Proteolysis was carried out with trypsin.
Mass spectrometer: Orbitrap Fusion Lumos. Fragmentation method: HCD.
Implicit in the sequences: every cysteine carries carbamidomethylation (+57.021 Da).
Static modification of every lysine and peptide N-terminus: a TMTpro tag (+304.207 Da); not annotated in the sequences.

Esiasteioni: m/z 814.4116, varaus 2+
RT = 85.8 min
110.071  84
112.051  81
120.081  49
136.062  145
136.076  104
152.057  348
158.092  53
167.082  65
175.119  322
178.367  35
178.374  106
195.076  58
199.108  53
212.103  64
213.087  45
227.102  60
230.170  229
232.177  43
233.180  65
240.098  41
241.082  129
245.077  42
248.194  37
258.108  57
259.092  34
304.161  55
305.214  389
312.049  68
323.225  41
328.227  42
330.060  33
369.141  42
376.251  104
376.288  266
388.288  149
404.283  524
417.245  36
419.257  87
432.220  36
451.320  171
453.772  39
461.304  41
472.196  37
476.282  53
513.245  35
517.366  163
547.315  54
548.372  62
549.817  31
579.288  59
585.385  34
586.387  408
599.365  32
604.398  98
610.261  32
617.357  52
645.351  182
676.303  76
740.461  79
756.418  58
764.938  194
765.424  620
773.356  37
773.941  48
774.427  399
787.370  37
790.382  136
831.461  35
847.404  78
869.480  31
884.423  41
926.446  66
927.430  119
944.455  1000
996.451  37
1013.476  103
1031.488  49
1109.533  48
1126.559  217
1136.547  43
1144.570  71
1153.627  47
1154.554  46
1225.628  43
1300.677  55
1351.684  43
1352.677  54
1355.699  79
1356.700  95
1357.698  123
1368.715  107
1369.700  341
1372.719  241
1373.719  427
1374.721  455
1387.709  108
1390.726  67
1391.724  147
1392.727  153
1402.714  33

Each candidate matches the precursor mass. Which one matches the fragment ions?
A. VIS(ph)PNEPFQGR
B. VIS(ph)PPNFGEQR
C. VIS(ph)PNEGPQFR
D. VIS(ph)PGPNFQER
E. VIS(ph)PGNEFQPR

Candidate D. Counting the matched b and y ions gives 5 for A, 6 for B, 5 for C, 9 for D and 6 for E.

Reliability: 0.99
Peak annotations: [(175.119, "y1"), (304.161, "y2"), (432.220, "y3"), (579.288, "y4"), (790.382, "y6"), (847.404, "y7"), (944.455, "y8"), (404.283, "b1"), (517.366, "b2"), (158.092, "y1-NH3"), (676.303, "y5-NH3"), (773.356, "y6-NH3"), (926.446, "y8-H2O"), (927.430, "y8-NH3"), (1013.476, "y9-H3PO4"), (1126.559, "y10-H3PO4"), (586.387, "b3-H3PO4"), (740.461, "b5-H3PO4"), (376.288, "a1"), (765.424, "precursor-H3PO4^2"), (513.245, "internal PGPNF"), (120.081, "imm F"), (305.214, "whole tag")]